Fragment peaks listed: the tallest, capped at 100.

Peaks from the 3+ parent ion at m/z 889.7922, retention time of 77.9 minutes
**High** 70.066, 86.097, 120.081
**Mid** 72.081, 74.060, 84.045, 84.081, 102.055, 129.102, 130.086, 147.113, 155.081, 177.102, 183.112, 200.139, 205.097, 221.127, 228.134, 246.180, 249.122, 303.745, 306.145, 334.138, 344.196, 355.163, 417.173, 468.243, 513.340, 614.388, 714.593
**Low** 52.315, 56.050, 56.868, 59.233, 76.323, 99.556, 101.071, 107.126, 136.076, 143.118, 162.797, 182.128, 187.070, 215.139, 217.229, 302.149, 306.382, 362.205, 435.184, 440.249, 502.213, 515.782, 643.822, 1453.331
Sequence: QVSGIEDLTFLTFGEPGFDTPAVVK
P(correct): 90%
Calculated mass: 2666.3479 Da
Share of listed intensity explained: 83%
Cleavages seen: 6 of 24
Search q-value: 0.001
Protein match: Aminotransferase (R53137_KAKDMLNK_00131, A0ABN9YIY4)
Species: Fructobacillus tropaeoli
Observed mass: 2666.355 Da
Assignments:
  70.066 imm P
  72.081 imm V
  74.060 y1++
  84.045 imm E-H2O
  84.081 imm K-NH3
  86.097 imm L/I
  101.071 a1
  102.055 imm E
  120.081 imm F
  129.102 y1-H2O
  130.086 y1-NH3
  147.113 y1
  155.081 internal-PG
  177.102 internal-FG-CO
  187.070 internal-GE
  200.139 a2
  205.097 internal-FG
  215.139 internal-LT
  221.127 internal-TF-CO
  228.134 b2
  246.180 y2
  249.122 internal-TF
  302.149 internal-PGF
  306.145 internal-TFG
  334.138 internal-FGE
  344.196 internal-LTF-H2O
  355.163 b4-NH3
  362.205 internal-LTF
  435.184 internal-TFGE
  468.243 b5-NH3
  513.340 y5
  515.782 y10++
  614.388 y6

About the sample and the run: In terms of species, the sample is from Fructobacillus tropaeoli. Sample conditions: strain: CRL 2034; material: cell-free extract; medium: MRSf; time: 24 h growth; extract: size-exclusion chromatography selenium peak fraction, trypsin digest. Peptides were produced with trypsin as the protease. Fragmentation was carried out by HCD, with Q Exactive HF as the instrument.